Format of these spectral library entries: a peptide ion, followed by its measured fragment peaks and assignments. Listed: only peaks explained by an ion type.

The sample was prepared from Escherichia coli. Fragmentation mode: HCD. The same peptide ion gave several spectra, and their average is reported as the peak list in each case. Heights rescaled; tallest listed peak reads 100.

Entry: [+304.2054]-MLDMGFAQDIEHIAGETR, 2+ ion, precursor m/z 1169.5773
110.072	28	H immonium
175.120	27	y1
276.168	41	y2
305.211	24	tag ion
408.257	18	a1
436.253	100	b1
462.233	20	y4
533.271	33	y5
549.338	25	b2
646.356	15	y6
664.364	82	b3
783.415	37	y7
795.407	15	b4
852.427	18	b5
912.462	17	y8
999.503	13	b6
1025.543	47	y9
1140.576	14	y10
1313.623	15	b9
1339.667	13	y12
1543.757	21	y14
1674.799	38	y15
1789.825	17	y16
1790.835	20	y16 isotope
Assignment confidence: 99%

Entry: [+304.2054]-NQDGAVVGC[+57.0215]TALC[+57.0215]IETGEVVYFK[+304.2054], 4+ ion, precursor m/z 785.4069
101.072	13	Q immonium
102.056	18	E immonium
133.044	20	C(cam) immonium
136.076	59	Y immonium
157.098	12	internal VG
187.072	13	internal GE
246.128	16	internal LC[+57.0215]-CO
274.123	14	internal LC[+57.0215]
288.120	11	internal ETG
305.211	25	tag ion
419.253	14	b1
451.317	100	y1
598.386	55	y2
662.343	13	b3
719.361	20	b4
761.451	52	y3
790.400	80	b5
860.521	22	y4
861.510	13	y4 isotope
889.468	78	b6
988.539	30	b7
1045.556	14	b8
Assignment confidence: 99%

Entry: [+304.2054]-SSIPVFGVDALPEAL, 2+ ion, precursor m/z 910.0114
132.103	12	y1
157.098	9	internal GV
169.134	9	internal PV-CO
197.130	7	internal PV
199.109	50	internal PE-CO
203.140	6	y2
227.104	100	internal PE
298.141	42	internal PEA
305.211	7	tag ion
392.243	8	b1
411.226	6	y4-H2O
419.195	15	internal FGVD
429.237	49	y4
461.265	11	b2-H2O
479.276	22	b2
564.365	14	a3
574.351	21	b3-H2O
592.362	59	b3
615.319	13	internal PVFGVD
788.485	31	b5
935.553	10	b6
992.574	16	b7
1206.668	14	b9
1277.714	14	b10
1390.798	7	b11
Assignment confidence: 99%

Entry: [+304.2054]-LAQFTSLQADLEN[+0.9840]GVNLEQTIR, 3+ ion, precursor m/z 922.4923
101.072	45	Q immonium
173.130	21	internal SL-CO
175.120	75	y1
200.104	22	internal AQ
201.125	42	internal SL
242.151	25	internal LQ
305.211	27	tag ion
315.132	32	internal QAD
389.253	22	y3
418.296	90	b1
489.334	61	b2
517.312	40	y4
617.394	100	b3
646.356	35	y5
759.442	24	y6
764.464	49	b4
865.511	38	b5
873.485	70	y7
934.533	61	b6-H2O
972.551	22	y8
1029.576	74	y9
1047.617	25	b7-H2O
1065.626	28	b7
1144.604	88	y10
1193.685	20	b8
1273.648	60	y11
1379.754	28	b10
Assignment confidence: 99%